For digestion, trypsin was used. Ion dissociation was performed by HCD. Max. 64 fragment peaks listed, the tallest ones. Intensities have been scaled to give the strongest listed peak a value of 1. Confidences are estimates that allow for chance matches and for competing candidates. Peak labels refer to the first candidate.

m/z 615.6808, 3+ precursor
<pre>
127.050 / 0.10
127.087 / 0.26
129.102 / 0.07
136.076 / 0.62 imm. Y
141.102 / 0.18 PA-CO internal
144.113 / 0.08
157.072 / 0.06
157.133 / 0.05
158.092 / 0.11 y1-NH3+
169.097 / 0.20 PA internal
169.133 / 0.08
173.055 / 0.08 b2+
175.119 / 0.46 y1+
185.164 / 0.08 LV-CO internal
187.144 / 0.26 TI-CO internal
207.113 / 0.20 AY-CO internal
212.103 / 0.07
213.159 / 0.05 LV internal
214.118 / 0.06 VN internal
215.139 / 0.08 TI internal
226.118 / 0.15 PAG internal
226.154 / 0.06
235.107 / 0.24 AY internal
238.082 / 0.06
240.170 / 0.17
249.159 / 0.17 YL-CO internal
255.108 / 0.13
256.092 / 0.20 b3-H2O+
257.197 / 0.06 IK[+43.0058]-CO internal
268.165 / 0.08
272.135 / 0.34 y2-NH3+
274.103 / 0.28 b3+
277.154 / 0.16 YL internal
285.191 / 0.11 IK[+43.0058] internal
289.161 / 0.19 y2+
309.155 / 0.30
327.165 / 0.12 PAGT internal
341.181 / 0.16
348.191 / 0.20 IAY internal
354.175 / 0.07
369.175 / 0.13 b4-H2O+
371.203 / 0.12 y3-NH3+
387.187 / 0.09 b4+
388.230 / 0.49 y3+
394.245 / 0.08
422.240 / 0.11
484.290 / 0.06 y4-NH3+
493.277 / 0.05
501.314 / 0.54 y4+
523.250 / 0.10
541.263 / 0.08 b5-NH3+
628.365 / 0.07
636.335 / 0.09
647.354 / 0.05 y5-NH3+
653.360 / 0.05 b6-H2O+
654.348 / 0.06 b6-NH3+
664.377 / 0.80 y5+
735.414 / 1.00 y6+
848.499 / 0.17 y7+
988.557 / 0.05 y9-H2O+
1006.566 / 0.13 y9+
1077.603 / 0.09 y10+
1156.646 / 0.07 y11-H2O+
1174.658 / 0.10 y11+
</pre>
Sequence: GDTIK[+43.0058]LPAGTIAYLVNR - 90%
PTMs: carbamylation on K5
Elemental formula: C82H137N23O25
Bond coverage: 13 of 16